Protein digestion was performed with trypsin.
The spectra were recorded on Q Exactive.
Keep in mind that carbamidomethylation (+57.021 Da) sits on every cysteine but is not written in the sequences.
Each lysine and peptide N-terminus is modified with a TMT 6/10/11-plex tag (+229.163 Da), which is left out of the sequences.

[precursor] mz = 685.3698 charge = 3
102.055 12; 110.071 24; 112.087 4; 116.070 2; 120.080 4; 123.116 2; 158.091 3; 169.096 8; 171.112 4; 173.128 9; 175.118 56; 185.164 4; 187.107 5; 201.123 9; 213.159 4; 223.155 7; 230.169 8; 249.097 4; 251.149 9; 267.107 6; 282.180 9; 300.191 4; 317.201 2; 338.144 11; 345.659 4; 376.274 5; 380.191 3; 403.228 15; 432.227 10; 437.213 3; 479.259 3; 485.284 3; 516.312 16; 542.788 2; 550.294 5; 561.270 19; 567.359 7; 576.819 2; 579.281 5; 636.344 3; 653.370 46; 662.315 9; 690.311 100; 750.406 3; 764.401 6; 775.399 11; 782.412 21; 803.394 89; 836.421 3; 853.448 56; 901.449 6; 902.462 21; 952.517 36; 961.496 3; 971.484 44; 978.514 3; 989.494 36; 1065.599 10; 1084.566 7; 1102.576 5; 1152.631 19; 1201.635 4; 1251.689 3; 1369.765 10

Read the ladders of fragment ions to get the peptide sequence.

The precursor at m/z 685.3698 with charge 3+ has a neutral mass of 2053.088 Da.

y-ion series, C-terminus onward, starting at 19.018 (water plus a proton):
y1 175.118: +156.100 = R
y3 403.228: +228.110 = tentatively D + L/I, or E + V, or M + P, order unknown
y4 516.312: +113.084 = L/I
y5 653.370: +137.058 = H
y6 782.412: +129.042 = E
y7 853.448: +71.036 = A
y8 952.517: +99.069 = V
y9 1065.599: +113.082 = L/I
y10 1152.631: +87.032 = S
y11 1251.689: +99.058 = V
What is left from the last y ion to MH+: 802.41 = residues left unassigned

b ladder, read from the N-terminal end, beginning with a proton (1.007):
b1 317.201: +316.194 = S with the terminal +229.16
b2 432.227: +115.026 = D
b3 561.270: +129.043 = E
b4 690.311: +129.041 = E
b5 803.394: +113.083 = L/I
b6 902.462: +99.068 = V
b7 989.494: +87.032 = S
b8 1102.576: +113.082 = L/I
b9 1201.635: +99.059 = V

What the steps support is SDEELVSLVAEHL<gap 228.110>R; they leave the rest open. L stands for leucine or isoleucine, which have the same mass.

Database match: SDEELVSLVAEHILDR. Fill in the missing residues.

LD weighs 228.111, for the gap of 228.110.
Total: 2053.089 Da calculated, 2053.088 Da from the precursor.

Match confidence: very high
Fragment ions: [(102.055, "imm E"), (110.071, "imm H"), (112.087, "imm R-NH3"), (158.091, "y1-NH3"), (169.096, "internal VS-H2O"), (171.112, "internal VA"), (173.128, "internal SL-CO"), (175.118, "y1"), (185.164, "internal LV-CO"), (187.107, "internal VS"), (201.123, "internal SL"), (213.159, "internal LV"), (223.155, "internal HI-CO"), (230.169, "tag ion"), (249.097, "internal EH-H2O"), (251.149, "internal HI"), (267.107, "internal EH"), (282.180, "internal LVS-H2O"), (300.191, "internal LVS"), (317.201, "b1"), (338.144, "internal AEH"), (380.191, "internal EHI"), (403.228, "y3"), (432.227, "b2"), (437.213, "internal VAEH"), (479.259, "internal HILD"), (516.312, "y4"), (561.270, "b3"), (576.819, "y10^2+"), (636.344, "y5-NH3"), (653.370, "y5"), (662.315, "a4"), (690.311, "b4"), (764.401, "y6-H2O"), (775.399, "a5"), (782.412, "y6"), (803.394, "b5"), (836.421, "y7-NH3"), (853.448, "y7"), (902.462, "b6"), (952.517, "y8"), (961.496, "a7"), (971.484, "b7-H2O"), (989.494, "b7"), (1065.599, "y9"), (1084.566, "b8-H2O"), (1102.576, "b8"), (1152.631, "y10"), (1201.635, "b9"), (1251.689, "y11")]